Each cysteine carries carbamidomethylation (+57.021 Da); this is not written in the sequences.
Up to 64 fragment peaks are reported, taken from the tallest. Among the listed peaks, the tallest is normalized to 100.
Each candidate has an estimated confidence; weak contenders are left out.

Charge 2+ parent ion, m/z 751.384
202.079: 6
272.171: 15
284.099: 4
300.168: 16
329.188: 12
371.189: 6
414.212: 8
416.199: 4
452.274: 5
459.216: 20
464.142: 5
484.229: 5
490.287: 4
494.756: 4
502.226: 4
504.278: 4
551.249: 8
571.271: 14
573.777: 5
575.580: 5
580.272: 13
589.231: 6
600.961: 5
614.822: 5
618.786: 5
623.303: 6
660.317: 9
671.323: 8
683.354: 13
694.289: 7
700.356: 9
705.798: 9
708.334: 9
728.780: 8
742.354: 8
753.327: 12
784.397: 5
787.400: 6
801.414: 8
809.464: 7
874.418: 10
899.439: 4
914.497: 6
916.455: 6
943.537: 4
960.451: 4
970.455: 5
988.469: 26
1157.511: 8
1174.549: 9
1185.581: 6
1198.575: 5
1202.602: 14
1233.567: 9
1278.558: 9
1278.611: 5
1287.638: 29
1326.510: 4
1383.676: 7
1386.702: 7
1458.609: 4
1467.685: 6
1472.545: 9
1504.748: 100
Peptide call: IWNSSLQSNKEPV
Chance of being right: 99%
Modified residues: none; Formula: C66H104N18O22; Calculated mass: 1500.7573 Da; Matched intensity: 17%; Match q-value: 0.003; Organism: Mus musculus; Observed mass: 1500.753 Da; Peptide ends: one end was not made by the enzyme; Order not fixed by the main ion series: I1-W2, Q7-S8, N9-E11, P12-V13
What each peak is: 300.17 -> b2+ | 414.21 -> b3+ | 683.35 -> b6-H2O+ | 801.41 -> y7+ | 914.50 -> y8+ | 916.46 -> b8+ | 1185.58 -> y11-NH3+ | 1202.60 -> y11+ | 1287.64 -> b11+

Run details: Origin (species): Mus musculus. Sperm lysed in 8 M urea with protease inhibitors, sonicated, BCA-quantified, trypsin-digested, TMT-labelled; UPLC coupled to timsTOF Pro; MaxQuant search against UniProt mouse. Recorded for this sample: material: sperm from caudal epididymis; time: 8 weeks old; multiplexed genotypes: Tmem232 knockout and wild type. Enzymatic digestion was performed using trypsin. Data acquired on timsTOF Pro. The peak lists were processed by MaxQuant, which moves fragments of known charge to their 1+ m/z.